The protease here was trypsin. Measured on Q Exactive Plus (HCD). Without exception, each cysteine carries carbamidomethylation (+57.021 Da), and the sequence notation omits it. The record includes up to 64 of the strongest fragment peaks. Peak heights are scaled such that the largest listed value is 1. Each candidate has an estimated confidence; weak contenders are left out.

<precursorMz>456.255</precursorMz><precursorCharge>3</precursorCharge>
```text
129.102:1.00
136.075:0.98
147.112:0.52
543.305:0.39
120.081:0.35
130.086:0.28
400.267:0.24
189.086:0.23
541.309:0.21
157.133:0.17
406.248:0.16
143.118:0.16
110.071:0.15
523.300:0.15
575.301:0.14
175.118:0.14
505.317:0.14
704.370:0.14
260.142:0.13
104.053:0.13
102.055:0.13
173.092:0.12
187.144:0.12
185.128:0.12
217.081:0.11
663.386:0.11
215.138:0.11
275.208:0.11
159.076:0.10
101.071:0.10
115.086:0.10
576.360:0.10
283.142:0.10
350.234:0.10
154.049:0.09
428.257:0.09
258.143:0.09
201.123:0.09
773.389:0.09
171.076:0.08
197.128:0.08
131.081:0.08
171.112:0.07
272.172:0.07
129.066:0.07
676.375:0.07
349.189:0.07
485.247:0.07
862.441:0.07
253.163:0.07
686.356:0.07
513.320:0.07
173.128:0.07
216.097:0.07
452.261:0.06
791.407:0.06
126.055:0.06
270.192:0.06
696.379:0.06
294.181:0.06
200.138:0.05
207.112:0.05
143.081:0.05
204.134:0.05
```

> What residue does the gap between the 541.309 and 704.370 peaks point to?
Spacing 163.061 -> tyrosine (Y), residue mass 163.063.

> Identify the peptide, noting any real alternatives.
EIRAAYSAVMKK
Confidence in the match: very strong
Lower-ranked matches: n/a

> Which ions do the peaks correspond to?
{"a1": 102.055, "immonium M": 104.053, "y1-H2O": 129.102, "y1-NH3": 130.086, "immonium Y": 136.075, "y1": 147.112, "a2": 215.138, "y4²⁺": 253.163, "int. SAV": 258.143, "y2": 275.208, "y3": 406.248, "b4-H2O": 452.261, "y4": 505.317, "b5-H2O": 523.300, "b5": 541.309, "y6": 663.386, "a6": 676.375, "b6-H2O": 686.356, "b6": 704.370, "b7-H2O": 773.389, "b7": 791.407, "b8": 862.441}

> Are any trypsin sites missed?
2 skipped, after R3 and K11.